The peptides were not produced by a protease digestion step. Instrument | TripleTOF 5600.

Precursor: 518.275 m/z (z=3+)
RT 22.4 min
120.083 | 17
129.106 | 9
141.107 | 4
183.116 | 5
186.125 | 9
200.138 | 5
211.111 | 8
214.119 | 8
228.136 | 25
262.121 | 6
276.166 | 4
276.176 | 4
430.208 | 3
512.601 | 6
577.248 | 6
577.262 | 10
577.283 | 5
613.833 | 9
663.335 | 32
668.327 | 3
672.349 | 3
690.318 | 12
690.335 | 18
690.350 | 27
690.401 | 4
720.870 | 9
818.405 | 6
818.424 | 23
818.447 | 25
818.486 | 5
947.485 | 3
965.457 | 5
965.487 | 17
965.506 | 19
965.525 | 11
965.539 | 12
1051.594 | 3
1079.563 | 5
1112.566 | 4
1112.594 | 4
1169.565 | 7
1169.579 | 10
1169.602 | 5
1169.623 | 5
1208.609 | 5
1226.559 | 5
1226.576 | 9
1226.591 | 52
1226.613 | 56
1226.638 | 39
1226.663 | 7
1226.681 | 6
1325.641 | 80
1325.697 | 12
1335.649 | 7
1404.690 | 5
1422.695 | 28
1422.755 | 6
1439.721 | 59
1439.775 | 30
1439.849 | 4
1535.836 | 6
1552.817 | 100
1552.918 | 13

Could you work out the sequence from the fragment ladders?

Taking the precursor at m/z 518.275 with its charge of 3+, we get a neutral mass of 1551.803 Da.

y ions, from the C-terminus, starting at water plus a proton (19.018):
y? 577.262: +558.244 = a gap, left open
y? 690.335: +113.073 = L/I
y? 818.447: +128.112 = K
y? 965.506: +147.059 = F
y? 1112.566: +147.060 = F
y? 1169.602: +57.036 = G
y? 1226.613: +57.011 = G
y? 1325.697: +99.084 = V
y? 1439.721: +114.024 = N
Between the last y ion and the whole peptide (MH+): 113.09 = L/I

What the steps support is LNVGGFFKL<558.244>; they leave the rest open. I and L are not distinguished.

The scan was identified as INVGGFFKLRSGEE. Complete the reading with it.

558.244 Da is RSGEE, whose residues add up to 558.240.
Calculated mass 1551.805 Da; observed 1551.803 Da.

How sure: high
Annotation: precursor at 1552.817; y13 at 1439.721; y11 at 1226.613; y12++ at 663.335; y13-NH3 at 1422.695; b2 at 228.136; y7 at 818.447; y8 at 965.506; y6 at 690.335; Imm-F at 120.083; y12 at 1325.697; y5 at 577.262; int. VGG at 214.119; b2-NH3 at 211.111; int. GGF at 262.121; precursor-NH3+++ at 512.601; y10 at 1169.602; a2 at 200.138; y11-H2O at 1208.609; y9 at 1112.566; int. RSGE at 430.208; y8-H2O at 947.485